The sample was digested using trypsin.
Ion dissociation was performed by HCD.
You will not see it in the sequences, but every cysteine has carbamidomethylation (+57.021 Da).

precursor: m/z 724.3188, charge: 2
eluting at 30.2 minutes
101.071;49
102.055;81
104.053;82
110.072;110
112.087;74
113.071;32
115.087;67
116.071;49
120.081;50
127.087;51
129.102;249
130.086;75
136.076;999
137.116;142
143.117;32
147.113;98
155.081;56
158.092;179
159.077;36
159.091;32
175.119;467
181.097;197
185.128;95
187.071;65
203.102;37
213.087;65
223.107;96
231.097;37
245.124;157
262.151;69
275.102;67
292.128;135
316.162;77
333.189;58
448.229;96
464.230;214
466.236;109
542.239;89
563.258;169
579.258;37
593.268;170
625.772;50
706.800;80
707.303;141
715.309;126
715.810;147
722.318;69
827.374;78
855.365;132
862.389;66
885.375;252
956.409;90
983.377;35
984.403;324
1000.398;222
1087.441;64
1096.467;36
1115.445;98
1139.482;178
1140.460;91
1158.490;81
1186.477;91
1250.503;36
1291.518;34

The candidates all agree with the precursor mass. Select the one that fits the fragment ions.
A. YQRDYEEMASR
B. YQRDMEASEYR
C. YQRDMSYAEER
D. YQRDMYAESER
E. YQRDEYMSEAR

Option A: YQRDYEEMASR. Matches (b and y ions) = 15 for A, 6 for B, 6 for C, 6 for D and 8 for E.

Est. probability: 0.99
Annotation:
175.119 y(1)
262.151 y(2)
333.189 y(3)
464.230 y(4)
593.268 y(5)
722.318 y(6)
885.375 y(7)
1000.398 y(8)
292.128 b(2)
448.229 b(3)
563.258 b(4)
855.365 b(6)
984.403 b(7)
1115.445 b(8)
1186.477 b(9)
158.092 y(1)-NH3
245.124 y(2)-NH3
316.162 y(3)-NH3
983.377 y(8)-NH3
1139.482 y(9)-NH3
275.102 b(2)-NH3
956.409 a(7)
1158.490 a(9)
715.309 parent-H2O^2
715.810 parent-NH3^2
159.077 internal AS
101.071 Q immonium
102.055 E immonium
104.053 M immonium
112.087 R-NH3 immonium
136.076 Y immonium